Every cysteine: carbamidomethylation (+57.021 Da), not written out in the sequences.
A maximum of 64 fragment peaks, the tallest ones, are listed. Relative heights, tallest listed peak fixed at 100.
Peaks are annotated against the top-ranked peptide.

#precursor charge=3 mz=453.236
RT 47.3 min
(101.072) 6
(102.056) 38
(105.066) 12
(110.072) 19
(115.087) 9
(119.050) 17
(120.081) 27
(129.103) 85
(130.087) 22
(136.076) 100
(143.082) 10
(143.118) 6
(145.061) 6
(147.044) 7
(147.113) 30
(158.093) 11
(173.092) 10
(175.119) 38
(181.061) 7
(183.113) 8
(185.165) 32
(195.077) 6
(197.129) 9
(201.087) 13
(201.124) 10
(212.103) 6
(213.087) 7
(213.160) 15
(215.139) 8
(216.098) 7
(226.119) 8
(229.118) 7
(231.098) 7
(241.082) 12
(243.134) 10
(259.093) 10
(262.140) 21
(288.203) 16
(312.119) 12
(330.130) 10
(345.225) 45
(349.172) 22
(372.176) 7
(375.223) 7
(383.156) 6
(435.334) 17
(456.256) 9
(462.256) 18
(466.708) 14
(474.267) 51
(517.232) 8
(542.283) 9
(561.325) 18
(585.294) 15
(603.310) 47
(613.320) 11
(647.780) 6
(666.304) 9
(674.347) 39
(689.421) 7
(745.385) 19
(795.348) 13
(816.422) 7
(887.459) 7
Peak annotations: y1 +R (175.119) | y2 +L (288.203) | y3 +G (345.225) | y4 +E (474.267) | y5 +E (603.310) | y6 +A (674.347) | y7 +A (745.385) | y8 +A (816.422) | y9 +A (887.459) | b2 +VL (213.160) | b5 +EEA (542.283) | b6 +A (613.320) | y1-17 (158.093) | y4-18 (456.256) | y5-18 (585.294) | a2 (185.165) | internal-EEA-18 (312.119) | internal-EEA (330.130) | internal-LEE (372.176) | immonium E (102.056)
Best candidate: VLEEAAAAEEGLR
How sure: almost certain
Not ruled out: none found
PTMs: none | Molecular formula: C57H96N16O22 | From protein: Death-associated protein kinase 3 (DAPK3, O43293) | Residues: 328-340 | Species: Homo sapiens | Precursor neutral mass: 1356.686 Da | Residues whose order the peaks leave open: V1-L2

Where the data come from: The sample is from Homo sapiens. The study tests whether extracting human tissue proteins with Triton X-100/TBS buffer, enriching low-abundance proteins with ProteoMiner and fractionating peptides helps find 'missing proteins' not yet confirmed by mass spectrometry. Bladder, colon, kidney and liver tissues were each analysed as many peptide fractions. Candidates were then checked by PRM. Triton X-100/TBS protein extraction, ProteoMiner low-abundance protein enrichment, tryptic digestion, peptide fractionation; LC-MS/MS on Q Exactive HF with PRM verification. Experimental condition: material: bladder tissue; method: LC-MS/MS, Q Exactive HF. The protease used was trypsin. The fragments were produced by HCD.